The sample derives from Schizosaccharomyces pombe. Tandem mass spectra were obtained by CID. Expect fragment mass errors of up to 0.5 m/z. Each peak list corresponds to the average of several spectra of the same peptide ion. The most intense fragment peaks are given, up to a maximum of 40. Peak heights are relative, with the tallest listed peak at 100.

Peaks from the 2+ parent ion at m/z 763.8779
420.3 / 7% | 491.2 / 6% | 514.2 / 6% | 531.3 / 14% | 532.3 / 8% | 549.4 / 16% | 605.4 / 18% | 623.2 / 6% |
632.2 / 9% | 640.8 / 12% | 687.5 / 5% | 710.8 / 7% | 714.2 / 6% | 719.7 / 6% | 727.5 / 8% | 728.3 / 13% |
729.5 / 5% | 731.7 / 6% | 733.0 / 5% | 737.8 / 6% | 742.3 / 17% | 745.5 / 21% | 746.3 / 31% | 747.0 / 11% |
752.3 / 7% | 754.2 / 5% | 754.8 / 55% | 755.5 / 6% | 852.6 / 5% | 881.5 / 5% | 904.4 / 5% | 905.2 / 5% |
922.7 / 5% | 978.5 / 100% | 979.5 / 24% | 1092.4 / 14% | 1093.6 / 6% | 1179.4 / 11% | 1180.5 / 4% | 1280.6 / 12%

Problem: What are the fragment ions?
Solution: 420.3 [y4], 491.2 [y5], 531.3 [b5-H2O], 549.4 [b5], 605.4 [y6], 640.8 [y12^2], 742.3 [b7-NH3], 754.8 [parent-H2O^2], 881.5 [y8], 904.4 [b8-H2O], 922.7 [b8], 978.5 [y9], 979.5 [y9 iso1], 1092.4 [y10], 1093.6 [y10 iso1], 1179.4 [y11], 1180.5 [y11 iso1], 1280.6 [y12]

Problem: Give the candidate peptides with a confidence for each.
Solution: VFTSNPIYNAGSEK [0.99]